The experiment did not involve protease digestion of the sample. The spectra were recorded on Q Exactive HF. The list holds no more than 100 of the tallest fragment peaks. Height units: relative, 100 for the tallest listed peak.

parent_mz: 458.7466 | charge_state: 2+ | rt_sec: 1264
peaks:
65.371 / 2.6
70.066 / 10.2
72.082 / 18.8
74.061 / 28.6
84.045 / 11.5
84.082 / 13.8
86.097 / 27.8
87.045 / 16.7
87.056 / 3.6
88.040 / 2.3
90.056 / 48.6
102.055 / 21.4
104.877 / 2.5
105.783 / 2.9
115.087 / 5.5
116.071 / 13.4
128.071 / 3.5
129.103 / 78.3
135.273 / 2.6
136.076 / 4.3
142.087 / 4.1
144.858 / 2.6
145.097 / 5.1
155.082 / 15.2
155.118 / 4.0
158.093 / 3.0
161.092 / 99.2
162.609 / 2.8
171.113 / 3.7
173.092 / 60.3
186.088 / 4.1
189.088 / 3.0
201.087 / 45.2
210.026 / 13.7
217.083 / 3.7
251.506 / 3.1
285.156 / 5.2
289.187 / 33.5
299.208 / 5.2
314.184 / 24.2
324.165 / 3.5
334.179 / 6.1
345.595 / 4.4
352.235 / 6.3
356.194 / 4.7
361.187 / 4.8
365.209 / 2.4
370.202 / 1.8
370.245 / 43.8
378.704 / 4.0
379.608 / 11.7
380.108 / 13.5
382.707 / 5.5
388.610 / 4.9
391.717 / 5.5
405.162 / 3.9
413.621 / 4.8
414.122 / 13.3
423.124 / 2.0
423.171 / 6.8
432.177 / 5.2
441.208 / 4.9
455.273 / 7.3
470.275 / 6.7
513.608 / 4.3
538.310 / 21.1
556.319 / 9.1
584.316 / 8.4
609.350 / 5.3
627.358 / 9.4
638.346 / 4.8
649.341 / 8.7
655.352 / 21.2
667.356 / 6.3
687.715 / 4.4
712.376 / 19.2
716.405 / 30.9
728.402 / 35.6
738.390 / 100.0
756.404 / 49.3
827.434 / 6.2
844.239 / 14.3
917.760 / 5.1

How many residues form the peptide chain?
Number of residues: 9.

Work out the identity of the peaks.
74.061 (imm T) | 84.045 (imm E-H2O) | 86.097 (imm L/I) | 87.056 (imm N) | 90.056 (y1) | 102.055 (imm E) | 158.093 (internal NA-CO) | 161.092 (y2) | 173.092 (a2) | 186.088 (internal NA) | 201.087 (b2) | 378.704 (b7 2+) | 455.273 (internal LRNA) | 470.275 (b4) | 556.319 (a5) | 584.316 (b5) | 627.358 (a6) | 655.352 (b6) | 716.405 (y7) | 728.402 (a7) | 738.390 (b7-H2O) | 756.404 (b7) | 827.434 (b8)

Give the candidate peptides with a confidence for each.
AELRNATAA
Match confidence: 0.98
Also possible: -

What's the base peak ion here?
m/z 738.390, ion b7-H2O, the first 7 residues (AELRNAT), charge 1+ after loss of water.

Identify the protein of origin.
Runt-related transcription factor 1 (RUNX1, Q01196), residues 115 to 123.

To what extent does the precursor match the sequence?
The calculated m/z comes out at 458.7460, for an error of +1.4 ppm.

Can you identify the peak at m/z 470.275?
m/z 470.275 is labelled b4, which refers to the first 4 residues (AELR), charge 1+.